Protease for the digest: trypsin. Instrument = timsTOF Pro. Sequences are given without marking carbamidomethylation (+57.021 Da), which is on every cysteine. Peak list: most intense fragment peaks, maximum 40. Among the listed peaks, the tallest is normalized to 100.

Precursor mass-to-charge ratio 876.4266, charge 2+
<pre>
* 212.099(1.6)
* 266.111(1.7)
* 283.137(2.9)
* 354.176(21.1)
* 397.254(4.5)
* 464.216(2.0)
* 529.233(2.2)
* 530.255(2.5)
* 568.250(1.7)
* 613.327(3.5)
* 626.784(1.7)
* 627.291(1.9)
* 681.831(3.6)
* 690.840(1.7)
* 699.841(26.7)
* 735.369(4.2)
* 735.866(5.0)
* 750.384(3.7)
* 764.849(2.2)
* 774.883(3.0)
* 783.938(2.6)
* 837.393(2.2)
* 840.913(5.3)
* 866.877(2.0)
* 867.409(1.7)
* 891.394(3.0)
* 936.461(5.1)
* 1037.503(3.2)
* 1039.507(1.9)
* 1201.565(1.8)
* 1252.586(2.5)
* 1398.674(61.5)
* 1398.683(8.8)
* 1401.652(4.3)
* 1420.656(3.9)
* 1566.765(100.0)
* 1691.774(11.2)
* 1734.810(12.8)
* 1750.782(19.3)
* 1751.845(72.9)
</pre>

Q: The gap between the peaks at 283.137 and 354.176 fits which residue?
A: Taking the difference yields 71.039, in agreement with alanine (A), residue mass 71.037.

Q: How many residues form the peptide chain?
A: Residue count: 15.

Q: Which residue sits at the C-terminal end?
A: Lysine, written K.

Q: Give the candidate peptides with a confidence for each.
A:
#1 ANPAPTYTWHSEHLK (99%)

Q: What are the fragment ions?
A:
1566.77 y13
1751.85 p
699.84 y11^2+
354.18 b4
1398.68 y11
840.91 y14^2+
936.46 y7
735.87 y12^2+ isotope
397.25 y3
735.37 y12^2+
750.38 y6
613.33 y5
1037.50 y8
774.88 y13-H2O^2+
283.14 b3
530.26 PAPTY internal
266.11 b3-NH3
690.84 y11-H2O^2+
867.41 p-H2O^2+

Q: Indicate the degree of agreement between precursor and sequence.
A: The computed m/z is 876.4286; the error is therefore -2.3 ppm.

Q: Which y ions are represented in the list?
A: y3, y5, y6, y7, y8, y11, y12, y13 and y14.